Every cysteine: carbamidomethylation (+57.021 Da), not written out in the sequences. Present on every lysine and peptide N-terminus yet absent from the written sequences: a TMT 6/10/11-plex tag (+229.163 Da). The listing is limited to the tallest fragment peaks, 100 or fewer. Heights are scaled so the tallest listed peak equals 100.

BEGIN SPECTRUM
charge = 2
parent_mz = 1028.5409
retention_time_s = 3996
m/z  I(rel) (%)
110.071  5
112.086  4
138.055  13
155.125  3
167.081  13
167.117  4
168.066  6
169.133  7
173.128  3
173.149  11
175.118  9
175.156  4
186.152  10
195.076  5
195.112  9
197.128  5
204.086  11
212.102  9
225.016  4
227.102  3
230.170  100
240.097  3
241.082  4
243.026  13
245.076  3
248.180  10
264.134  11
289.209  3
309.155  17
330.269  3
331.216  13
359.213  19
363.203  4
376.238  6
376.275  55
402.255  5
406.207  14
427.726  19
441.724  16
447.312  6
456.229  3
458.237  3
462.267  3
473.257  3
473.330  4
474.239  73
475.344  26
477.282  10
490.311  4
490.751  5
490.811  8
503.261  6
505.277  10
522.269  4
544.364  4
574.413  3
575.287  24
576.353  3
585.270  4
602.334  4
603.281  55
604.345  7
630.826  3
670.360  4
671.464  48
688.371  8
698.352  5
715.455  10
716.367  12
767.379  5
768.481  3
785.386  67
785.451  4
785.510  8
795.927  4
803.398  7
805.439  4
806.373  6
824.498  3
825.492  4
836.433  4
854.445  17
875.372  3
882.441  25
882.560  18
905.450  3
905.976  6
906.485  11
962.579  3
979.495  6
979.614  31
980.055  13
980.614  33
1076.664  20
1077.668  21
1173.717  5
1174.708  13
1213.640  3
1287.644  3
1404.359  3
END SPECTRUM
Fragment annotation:
  167.117 int. PP-CO
  169.133 int. PV-CO
  195.112 int. PP
  197.128 int. PV
  212.102 int. PN
  230.170 cleaved tag
  245.076 int. DE
  309.155 int. PPN
  331.216 a(1)
  359.213 b(1)
  376.275 y(1)
  406.207 int. PPPN
  456.229 b(2)-H2O
  474.239 b(2)
  475.344 y(2)
  490.311 y(7) 2+
  503.261 int. PPPPN
  505.277 int. PPNPV
  574.413 y(3)
  575.287 a(3)
  585.270 b(3)-H2O
  603.281 b(3)
  604.345 int. PPNPVV
  671.464 y(4)
  688.371 a(4)
  698.352 b(4)-H2O
  716.367 b(4)
  768.481 y(5)-NH3
  785.386 b(5)-H3PO4
  785.510 y(5)
  882.441 b(6)-H3PO4
  882.560 y(6)
  962.579 y(7)-NH3
  979.495 b(7)-H3PO4
  979.614 y(7)
  980.614 y(7) 13C
  1076.664 y(8)
  1077.668 y(8) 13C
  1173.717 y(9)
  1287.644 b(10)-H3PO4
Putative peptide: EDEIS(+79.97)PPPPNPVVK
Confidence: 99%
Modifications: phosphorylation on S5; Chemical formula: C84[13C]8H149N18[15N]2O30P; Calculated monoisotopic mass: 2055.0695 Da; Intensity explained: 67%; Backbone bonds with an ion: 13 of 13; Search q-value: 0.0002; Observed mass: 2055.067 Da; Residues whose order the peaks leave open: none

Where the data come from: Origin (species): Homo sapiens. Recorded for this sample: strain: HuCCT1; material: biliary tract cancer cells; extract: IMAC phosphopeptide enrichment. Peptides were generated by digestion with trypsin. Mass spectrometer: Q Exactive.